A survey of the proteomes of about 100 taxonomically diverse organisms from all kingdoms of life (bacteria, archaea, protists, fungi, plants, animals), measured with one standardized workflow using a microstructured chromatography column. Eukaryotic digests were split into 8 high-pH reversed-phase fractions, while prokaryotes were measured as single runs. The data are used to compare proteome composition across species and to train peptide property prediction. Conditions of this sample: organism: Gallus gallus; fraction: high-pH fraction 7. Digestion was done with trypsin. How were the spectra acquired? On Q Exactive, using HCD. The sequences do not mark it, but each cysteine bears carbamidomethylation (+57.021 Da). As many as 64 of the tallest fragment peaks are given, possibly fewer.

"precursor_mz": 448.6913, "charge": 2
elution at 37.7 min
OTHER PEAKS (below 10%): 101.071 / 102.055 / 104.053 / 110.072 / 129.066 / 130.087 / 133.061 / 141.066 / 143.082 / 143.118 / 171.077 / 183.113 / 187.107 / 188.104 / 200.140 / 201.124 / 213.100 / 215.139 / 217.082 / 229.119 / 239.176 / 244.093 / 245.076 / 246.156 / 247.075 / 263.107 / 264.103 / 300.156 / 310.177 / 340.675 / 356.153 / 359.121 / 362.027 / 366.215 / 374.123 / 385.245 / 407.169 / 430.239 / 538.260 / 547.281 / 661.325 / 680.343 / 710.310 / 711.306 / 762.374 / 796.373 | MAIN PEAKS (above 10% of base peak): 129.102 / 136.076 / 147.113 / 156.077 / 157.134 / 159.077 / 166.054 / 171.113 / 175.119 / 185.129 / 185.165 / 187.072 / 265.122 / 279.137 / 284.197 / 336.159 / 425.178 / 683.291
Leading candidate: DAGDIPDGH (prob. 0.85)
Molecular formula: C36H53N11O16 | Bonds covered: 6 of 8 | Species: Gallus gallus | Observed mass: 895.368 Da | Cleavage: one end was not made by the enzyme
Matched peaks:
| m/z | ion |
|---|---|
| 110.07 | imm H |
| 156.08 | y1 |
| 159.08 | a2 |
| 187.07 | b2 |
| 213.10 | y2 |
| 244.09 | b3 |
| 359.12 | b4 |
| 407.17 | y4-H2O |
| 425.18 | y4 |
| 538.26 | y5 |
| 710.31 | y7 |